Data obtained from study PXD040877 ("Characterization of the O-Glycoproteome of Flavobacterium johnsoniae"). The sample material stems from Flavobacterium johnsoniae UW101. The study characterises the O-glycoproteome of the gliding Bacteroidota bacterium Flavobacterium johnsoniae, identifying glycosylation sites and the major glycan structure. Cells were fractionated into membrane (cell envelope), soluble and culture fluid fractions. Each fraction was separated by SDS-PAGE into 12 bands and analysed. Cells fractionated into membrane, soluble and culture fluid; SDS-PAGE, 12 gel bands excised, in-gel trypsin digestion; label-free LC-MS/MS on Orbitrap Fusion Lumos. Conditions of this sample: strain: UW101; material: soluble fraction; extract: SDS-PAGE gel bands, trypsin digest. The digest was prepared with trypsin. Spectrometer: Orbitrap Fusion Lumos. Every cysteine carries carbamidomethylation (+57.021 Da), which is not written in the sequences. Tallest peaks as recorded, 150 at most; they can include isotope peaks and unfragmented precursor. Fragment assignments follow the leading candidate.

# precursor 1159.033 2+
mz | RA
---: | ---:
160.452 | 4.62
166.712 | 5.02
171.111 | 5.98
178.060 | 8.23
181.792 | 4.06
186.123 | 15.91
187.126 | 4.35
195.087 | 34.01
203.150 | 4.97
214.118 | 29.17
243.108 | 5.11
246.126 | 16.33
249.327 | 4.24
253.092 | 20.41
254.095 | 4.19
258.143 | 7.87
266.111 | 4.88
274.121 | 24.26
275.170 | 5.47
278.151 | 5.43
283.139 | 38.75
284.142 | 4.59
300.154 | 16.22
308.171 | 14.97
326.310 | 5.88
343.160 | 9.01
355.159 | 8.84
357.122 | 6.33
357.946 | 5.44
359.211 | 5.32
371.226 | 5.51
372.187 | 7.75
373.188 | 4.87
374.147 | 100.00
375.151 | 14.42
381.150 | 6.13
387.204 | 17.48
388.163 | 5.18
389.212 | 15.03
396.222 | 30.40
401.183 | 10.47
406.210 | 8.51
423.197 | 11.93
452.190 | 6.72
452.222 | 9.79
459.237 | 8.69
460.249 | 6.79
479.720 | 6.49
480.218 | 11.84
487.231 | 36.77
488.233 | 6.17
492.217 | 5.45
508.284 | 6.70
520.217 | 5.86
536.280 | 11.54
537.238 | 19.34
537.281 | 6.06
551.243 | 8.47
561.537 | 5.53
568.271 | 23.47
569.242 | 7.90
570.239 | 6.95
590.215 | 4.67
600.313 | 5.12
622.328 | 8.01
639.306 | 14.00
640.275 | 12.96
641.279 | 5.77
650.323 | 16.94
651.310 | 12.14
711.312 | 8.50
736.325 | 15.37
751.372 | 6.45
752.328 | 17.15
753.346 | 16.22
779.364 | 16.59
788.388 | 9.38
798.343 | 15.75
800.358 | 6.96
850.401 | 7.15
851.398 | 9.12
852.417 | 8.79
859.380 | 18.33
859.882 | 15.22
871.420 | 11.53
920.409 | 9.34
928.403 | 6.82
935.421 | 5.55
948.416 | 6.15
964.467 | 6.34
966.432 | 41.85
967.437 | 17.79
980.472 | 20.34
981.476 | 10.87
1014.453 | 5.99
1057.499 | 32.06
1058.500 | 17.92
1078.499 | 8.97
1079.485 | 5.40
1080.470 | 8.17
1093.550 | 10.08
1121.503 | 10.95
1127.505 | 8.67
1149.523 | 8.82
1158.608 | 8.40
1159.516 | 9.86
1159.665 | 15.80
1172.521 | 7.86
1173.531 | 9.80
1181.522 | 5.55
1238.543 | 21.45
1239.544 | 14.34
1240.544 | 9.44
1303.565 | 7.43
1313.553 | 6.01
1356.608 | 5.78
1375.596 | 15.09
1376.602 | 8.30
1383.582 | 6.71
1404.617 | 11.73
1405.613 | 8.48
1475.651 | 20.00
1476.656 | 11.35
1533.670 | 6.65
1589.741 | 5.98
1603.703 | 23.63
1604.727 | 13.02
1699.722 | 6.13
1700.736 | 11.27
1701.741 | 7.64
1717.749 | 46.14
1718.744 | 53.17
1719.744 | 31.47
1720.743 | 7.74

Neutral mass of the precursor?
A neutral mass of 2316.051 Da follows from (m/z − 1.00728) × 2.

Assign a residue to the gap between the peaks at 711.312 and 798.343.
The spacing comes out at 87.031. That corresponds to serine (S), residue mass 87.032.

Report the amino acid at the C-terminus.
Lysine, K.

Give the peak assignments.
569.242 → y5
640.275 → y6
711.312 → y7
798.343 → y8
966.432 → y10
1080.470 → y11
1181.522 → y12
1238.543 → y13
1375.596 → y14
1533.670 → y16
1717.749 → y18
859.380 → y18++
214.118 → b2
374.147 → b3
487.231 → b4
600.313 → b5
871.420 → b8
948.416 → y10-H2O
1700.736 → y18-NH3
357.122 → b3-NH3
1589.741 → b16-NH3
186.123 → a2
459.237 → a4
283.139 → internal NPA
343.160 → internal PSSA
373.188 → internal VCL
387.204 → internal CLI
480.218 → internal PSSAH
537.238 → internal PSSAHG
187.126 → a2 13C
284.142 → internal NPA 13C
375.151 → b3 13C
488.233 → b4 13C
641.279 → y6 13C
859.882 → y18++ 13C
967.437 → y10 13C
1239.544 → y13 13C
1240.544 → y13 13C2
1376.602 → y14 13C
1701.741 → y18-NH3 13C
1718.744 → y18 13C
1719.744 → y18 13C2
1720.743 → y18 13C3

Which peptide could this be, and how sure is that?
  NVCLIPSSAHGTNPASAAM[+15.9949]AGM[+15.9949]K: very strong

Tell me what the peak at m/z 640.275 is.
m/z: 640.275 | Ion: y6 | Description: the last 6 residues (AMAGMK), charge 1+

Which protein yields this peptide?
Glycine dehydrogenase (decarboxylating) (gcvP, A5FMT0), residues 588 to 610.

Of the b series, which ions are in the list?
b2, b3, b4, b5 and b8.

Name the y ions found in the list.
y5, y6, y7, y8, y10, y11, y12, y13, y14, y16 and y18.